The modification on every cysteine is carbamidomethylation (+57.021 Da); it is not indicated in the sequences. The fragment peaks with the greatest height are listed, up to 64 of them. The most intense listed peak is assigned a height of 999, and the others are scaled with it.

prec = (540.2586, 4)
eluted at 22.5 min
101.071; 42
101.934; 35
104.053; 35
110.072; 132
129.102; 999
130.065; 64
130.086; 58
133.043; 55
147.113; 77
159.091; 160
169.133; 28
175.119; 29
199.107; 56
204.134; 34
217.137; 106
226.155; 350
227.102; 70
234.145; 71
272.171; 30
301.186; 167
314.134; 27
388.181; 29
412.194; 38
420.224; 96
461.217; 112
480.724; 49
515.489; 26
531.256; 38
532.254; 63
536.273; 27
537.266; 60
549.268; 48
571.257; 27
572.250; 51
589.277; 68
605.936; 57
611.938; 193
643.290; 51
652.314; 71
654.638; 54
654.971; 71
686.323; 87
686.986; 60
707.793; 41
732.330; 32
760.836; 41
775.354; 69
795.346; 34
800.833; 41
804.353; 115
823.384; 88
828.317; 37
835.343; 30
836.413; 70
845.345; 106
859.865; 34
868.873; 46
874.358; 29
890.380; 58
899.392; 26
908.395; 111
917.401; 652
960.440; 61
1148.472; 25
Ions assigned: 129.102 = y1-H2O; 917.401 = y15(2+); 611.938 = y15(3+); 159.091 = imm W; 110.072 = imm H; 804.353 = y13(2+); 908.395 = y15-H2O(2+); 420.224 = y3; 823.384 = y6; 686.323 = y5; 147.113 = y1; 654.971 = y16(3+) iso1; 234.145 = y2; 652.314 = y10(2+); 227.102 = internal PE; 960.440 = y7; 537.266 = y8(2+); 686.986 = y17(3+); 130.086 = y1-NH3; 199.107 = internal PE-CO; 133.043 = imm C(cam); 654.638 = y16(3+); 480.724 = y7(2+); 549.268 = y4; 868.873 = y14(2+); 760.836 = y12(2+); 412.194 = y6(2+); 531.256 = y4-H2O; 795.346 = y13-H2O(2+); 859.865 = y14-H2O(2+); 732.330 = y11(2+); 169.133 = a2; 314.134 = internal PES; 515.489 = y17(4+)
Putative peptide: VPKPESGCTEIHHHEWSK (high)
PTMs: only the fixed ones; Error: -0.4 ppm; Bonds covered: 16 of 17; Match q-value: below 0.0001; Organism: Homo sapiens
Another precursor seems to contribute: KPECQSDWQCPGK, charge 3, m/z 540.57; its peaks: 204.134 = y2; 226.155 = b2; 301.186 = y3; 461.217 = y4; 589.277 = y5; 643.290 = b5; 775.354 = y6; 845.345 = b7; 890.380 = y7

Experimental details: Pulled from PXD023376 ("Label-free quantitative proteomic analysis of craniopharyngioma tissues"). Source species: Homo sapiens. Label-free proteomic comparison of the two craniopharyngioma subtypes, adamantinomatous (ACP) and papillary (PCP), using frozen tumor tissue. Six ACP and six PCP tumors were each analysed by single-run LC-MS/MS to find subtype-associated protein changes. The sample: material: tumor tissue; clinical group: adamantinomatous craniopharyngioma. The protein sample was treated with trypsin for digestion. MS2 spectra: HCD, acquired on Q Exactive Plus.